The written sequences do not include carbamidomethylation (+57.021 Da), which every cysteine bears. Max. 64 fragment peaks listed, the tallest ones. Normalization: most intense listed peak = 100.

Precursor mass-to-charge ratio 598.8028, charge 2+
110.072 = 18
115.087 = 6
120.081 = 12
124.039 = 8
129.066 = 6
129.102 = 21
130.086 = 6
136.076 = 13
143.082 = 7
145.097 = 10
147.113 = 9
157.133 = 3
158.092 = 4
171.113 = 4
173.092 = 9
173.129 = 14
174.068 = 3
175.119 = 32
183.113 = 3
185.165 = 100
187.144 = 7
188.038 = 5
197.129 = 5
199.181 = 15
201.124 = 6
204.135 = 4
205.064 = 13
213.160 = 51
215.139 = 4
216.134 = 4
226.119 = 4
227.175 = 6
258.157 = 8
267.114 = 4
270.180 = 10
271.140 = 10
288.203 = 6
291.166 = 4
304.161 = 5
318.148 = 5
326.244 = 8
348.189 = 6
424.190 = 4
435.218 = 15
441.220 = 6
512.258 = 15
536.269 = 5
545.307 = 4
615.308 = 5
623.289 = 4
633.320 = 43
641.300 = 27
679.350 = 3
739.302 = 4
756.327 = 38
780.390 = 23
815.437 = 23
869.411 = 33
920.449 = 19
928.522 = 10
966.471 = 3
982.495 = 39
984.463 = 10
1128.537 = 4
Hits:
1) VLGM(+15.99)FPTSGSGK	almost certain, 99%
Modified residues: oxidation on M4
Elemental formula: C52H85N13O17S
Mass error: +0.3 ppm
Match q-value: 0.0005
Peak identities: 147.11 = y1 +K | 204.14 = y2 +G | 291.17 = y3 +S | 348.19 = y4 +G | 435.22 = y5 +S | 536.27 = y6 +T | 633.32 = y7 +P | 780.39 = y8 +F | 213.16 = b2 +VL | 270.18 = b3 +G | 129.10 = y1-H2O | 130.09 = y1-NH3 | 615.31 = y7-H2O | 920.45 = y10-CH4SO | 185.17 = a2 | 318.15 = int. LGM(+15.99) | 120.08 = immonium F

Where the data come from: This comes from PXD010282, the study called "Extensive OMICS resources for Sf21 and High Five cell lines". Species listed for the study: Spodoptera frugiperda and Trichoplusia ni. The proteins were cleaved with trypsin. Fragment m/z values are singly charged equivalents where a charge could be assigned, and as recorded otherwise.